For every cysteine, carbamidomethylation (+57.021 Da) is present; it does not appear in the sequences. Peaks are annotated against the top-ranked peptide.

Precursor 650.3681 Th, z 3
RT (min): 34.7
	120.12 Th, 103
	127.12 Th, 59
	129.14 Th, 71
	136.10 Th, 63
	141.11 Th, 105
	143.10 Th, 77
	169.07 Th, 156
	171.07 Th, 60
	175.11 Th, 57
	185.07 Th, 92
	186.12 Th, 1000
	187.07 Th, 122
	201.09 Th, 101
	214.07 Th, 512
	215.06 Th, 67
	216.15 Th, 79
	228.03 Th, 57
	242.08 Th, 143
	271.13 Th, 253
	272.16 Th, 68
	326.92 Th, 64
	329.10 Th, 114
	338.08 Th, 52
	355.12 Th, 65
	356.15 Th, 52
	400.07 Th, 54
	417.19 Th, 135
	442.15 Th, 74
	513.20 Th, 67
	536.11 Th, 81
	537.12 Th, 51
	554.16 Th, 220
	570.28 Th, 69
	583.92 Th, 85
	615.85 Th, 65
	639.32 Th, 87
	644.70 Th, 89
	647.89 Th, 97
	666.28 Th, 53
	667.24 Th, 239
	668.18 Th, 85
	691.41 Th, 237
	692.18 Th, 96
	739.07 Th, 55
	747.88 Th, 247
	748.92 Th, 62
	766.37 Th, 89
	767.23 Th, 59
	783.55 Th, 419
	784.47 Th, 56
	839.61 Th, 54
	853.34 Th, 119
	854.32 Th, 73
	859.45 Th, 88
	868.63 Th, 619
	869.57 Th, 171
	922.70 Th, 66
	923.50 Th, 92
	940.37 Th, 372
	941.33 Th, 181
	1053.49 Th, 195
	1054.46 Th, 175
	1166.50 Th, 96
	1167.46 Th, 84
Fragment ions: 175.11 (y1), 186.12 (a2), 214.07 (b2), 271.13 (b3), 400.07 (y3-NH3), 417.19 (y3), 536.11 (y4-H2O), 554.16 (y4), 583.92 (y10++), 639.32 (y11-NH3++ or y11-H2O++), 647.89 (y11++), 667.24 (y5), 668.18 (y5 13C), 691.41 (y12++), 747.88 (y13++), 766.37 (y6), 783.55 (y14++), 853.34 (y7), 854.32 (y7 13C), 859.45 (y16-H2O++), 868.63 (y16++), 940.37 (y8), 941.33 (y8 13C), 1053.49 (y9), 1166.50 (y10), 1167.46 (y10 13C)
Sequences that fit:
- NVGIALSQLLSSVLHNQR - 99%
Monoisotopic mass: 1948.0854 Da; Cleavages seen: 15 of 17; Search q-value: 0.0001; Precursor neutral mass: 1948.082 Da; Order not fixed by the main ion series: N1-V2, N16-Q17

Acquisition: The study covers Drosophila melanogaster and Homo sapiens. The sample: strain: S2. Peptides were generated by digestion with trypsin. For these measurements the instrument was Orbitrap Fusion. Fragments were measured at unit resolution, so match them within 0.5 m/z.